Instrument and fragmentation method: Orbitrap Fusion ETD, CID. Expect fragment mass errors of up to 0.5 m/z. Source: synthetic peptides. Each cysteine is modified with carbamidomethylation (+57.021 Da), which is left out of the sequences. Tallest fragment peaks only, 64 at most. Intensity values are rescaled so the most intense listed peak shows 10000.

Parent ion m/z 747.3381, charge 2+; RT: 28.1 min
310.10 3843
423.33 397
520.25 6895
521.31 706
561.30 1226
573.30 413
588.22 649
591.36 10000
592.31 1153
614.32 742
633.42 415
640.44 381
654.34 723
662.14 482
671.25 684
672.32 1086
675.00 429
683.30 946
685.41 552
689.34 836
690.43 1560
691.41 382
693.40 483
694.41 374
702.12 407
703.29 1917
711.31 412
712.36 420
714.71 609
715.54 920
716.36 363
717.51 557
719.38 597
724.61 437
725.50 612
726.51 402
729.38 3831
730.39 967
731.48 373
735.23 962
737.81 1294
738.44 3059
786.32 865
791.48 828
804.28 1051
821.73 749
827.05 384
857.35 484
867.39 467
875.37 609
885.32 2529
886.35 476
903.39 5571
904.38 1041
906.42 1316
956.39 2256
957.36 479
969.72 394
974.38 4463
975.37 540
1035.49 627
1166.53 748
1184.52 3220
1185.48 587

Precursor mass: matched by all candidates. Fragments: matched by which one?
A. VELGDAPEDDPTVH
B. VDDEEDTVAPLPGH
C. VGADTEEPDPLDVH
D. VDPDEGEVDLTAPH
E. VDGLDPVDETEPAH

Option B, VDDEEDTVAPLPGH.

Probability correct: 99%
Assignments:
y6	591.36
y5	520.25
b8	903.39
b9	974.38
y3	310.10
b11	1184.52
precursor-H2O++	738.44
b8-H2O	885.32
b9-H2O	956.39
b6	703.29
y7	690.43
y9	906.42
y6 13C	592.31
b7	804.28
b8 13C	904.38
b7-H2O	786.32
y8	791.48
b11-H2O	1166.53
y5 13C	521.31
b5	588.22
y10	1035.49
a8	875.37
b11 13C	1185.48
b9 13C	975.37
b9-H2O 13C	957.36
b8-H2O 13C	886.35
y6-H2O	573.30
y4	423.33
y7 13C	691.41
y12++	640.44